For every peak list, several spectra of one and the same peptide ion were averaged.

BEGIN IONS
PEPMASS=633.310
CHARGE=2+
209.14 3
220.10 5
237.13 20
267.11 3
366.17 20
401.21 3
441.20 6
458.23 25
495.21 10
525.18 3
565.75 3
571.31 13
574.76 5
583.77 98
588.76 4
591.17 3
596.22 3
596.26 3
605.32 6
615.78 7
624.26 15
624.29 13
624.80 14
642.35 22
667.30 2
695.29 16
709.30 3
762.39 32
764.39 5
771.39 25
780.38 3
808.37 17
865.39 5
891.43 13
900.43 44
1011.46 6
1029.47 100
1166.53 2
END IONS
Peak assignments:
* 401.21 = y3
* 458.23 = y4
* 571.31 = y5
* 642.35 = y6
* 771.39 = y7
* 900.43 = y8
* 1029.47 = y9
* 1166.53 = y10
* 583.77 = y10++
* 237.13 = b2
* 366.17 = b3
* 495.21 = b4
* 624.26 = b5
* 695.29 = b6
* 808.37 = b7
* 865.39 = b8
* 441.20 = y4-NH3
* 1011.46 = y9-H2O
* 574.76 = y10-H2O++
* 209.14 = a2
* 596.26 = a5
* 667.30 = a6
* 780.38 = a7
* 624.29 = parent-H2O++
* 267.11 = int(HE)
* 525.18 = int(HEEE)
* 624.80 = parent-H2O++ isotope
Interpretation: VHEEEAIGPER - very strong
Explained intensity: 85%

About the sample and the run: The sample under study is from Zea mays. Tandem mass spectra were obtained by CID.